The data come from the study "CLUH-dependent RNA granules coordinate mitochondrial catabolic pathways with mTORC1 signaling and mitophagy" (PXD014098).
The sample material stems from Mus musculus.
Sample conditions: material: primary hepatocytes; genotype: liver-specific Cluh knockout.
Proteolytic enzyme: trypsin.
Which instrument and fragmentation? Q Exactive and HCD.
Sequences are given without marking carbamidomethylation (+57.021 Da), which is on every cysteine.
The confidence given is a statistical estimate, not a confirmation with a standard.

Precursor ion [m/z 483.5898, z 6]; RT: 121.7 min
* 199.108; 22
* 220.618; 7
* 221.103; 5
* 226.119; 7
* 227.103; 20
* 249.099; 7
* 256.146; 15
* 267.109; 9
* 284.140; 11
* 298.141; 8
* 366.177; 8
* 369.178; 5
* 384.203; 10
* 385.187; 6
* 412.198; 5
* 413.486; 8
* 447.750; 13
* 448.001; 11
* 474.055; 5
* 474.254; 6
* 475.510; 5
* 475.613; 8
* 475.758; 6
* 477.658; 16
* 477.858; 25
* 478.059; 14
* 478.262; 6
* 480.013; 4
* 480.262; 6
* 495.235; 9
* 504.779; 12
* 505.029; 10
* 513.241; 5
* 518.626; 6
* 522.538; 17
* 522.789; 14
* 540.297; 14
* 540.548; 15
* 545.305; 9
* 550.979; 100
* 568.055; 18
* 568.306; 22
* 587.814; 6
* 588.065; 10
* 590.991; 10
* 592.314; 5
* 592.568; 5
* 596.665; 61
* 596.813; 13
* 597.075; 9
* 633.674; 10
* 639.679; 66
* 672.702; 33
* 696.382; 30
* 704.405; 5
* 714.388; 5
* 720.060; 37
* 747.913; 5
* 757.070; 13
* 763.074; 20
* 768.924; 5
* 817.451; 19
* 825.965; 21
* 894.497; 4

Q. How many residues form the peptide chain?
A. 25 residues in total.

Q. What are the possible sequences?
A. AGPWTPEAAVEHPEAVRQLHREFLR
How sure: secure, 99%

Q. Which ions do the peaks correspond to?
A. 199.11: int(TP) | 226.12: b3 | 227.10: int(PE) | 249.10: int(EH-18) | 256.15: int(PW-28) | 267.11: int(EH) | 284.14: int(PW) | 298.14: int(PEA) | 366.18: int(VEH) | 369.18: int(PEAA) | 384.20: a4 | 385.19: int(PWT) | 412.20: b4 | 475.61: y11(3+) | 495.24: b5-18 | 513.24: b5 | 518.63: y12(3+) | 550.98: y13(3+) | 596.67: y14(3+) | 639.68: y15(3+) | 672.70: y16(3+) | 696.38: y17(3+) | 704.41: y11-17(2+) | 720.06: y18(3+) | 763.07: y19(3+) | 768.92: y12-17(2+) | 817.45: y13-17(2+) | 825.97: y13(2+) | 894.50: y14(2+)

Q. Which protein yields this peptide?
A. Betaine--homocysteine S-methyltransferase 1 (Bhmt, O35490), residues 41 to 65 (other genes whose proteins hold it: 1).